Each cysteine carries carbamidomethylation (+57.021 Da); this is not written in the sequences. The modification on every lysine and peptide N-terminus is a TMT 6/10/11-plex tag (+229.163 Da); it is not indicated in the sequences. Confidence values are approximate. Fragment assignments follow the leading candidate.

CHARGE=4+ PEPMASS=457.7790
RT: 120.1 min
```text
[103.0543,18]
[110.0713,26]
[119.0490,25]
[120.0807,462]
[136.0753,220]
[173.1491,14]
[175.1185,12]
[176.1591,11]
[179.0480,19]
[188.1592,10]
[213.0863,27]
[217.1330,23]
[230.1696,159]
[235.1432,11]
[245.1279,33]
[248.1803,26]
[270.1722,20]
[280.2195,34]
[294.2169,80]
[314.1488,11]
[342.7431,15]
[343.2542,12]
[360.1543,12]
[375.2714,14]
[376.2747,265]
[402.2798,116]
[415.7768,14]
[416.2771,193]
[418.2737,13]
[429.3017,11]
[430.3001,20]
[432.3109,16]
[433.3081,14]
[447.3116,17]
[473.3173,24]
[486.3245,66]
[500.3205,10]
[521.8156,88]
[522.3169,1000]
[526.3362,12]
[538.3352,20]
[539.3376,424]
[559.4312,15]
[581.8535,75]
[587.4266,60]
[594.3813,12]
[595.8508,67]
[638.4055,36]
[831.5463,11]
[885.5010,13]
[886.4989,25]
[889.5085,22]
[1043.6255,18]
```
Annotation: immonium F = 120.0807 | immonium Y = 136.0753 | int(PD) = 213.0863 | int(PF-28) = 217.1330 | whole tag = 230.1696 | int(PF) = 245.1279 | y(2)^2 = 270.1722 | b(1)^2 = 294.2169 | b(2)^2 = 342.7431 | int(FPD) = 360.1543 | y(1) = 376.2747 | b(3)^2 = 416.2771 | b(5)^2 = 522.3169 | y(2) = 539.3376 | a(1) = 559.4312 | b(1) = 587.4266 | b(6)^2 = 595.8508 | y(3) = 638.4055 | b(3) = 831.5463 | b(5) = 1043.6255
Likeliest peptide: KPFPDFVYK [99%]
Modified residues: only the fixed ones | Theoretical neutral mass: 1827.0903 Da | Intensity explained: 79% | Bond coverage: 7 of 8 | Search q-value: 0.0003 | Taxon: Mus musculus | Measured neutral mass: 1827.087 Da | Residues whose order the peaks leave open: P4-D5

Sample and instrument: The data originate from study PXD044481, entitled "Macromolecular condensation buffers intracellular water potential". The analysed material came from Mus musculus. Conditions of this sample: material: primary lung fibroblasts; tmt channels: control, hypoosmotic, hyperosmotic, low temperature, high temperature (duplicates) mixed in one run. The digestion used trypsin. Spectra were recorded on Q Exactive using HCD fragmentation.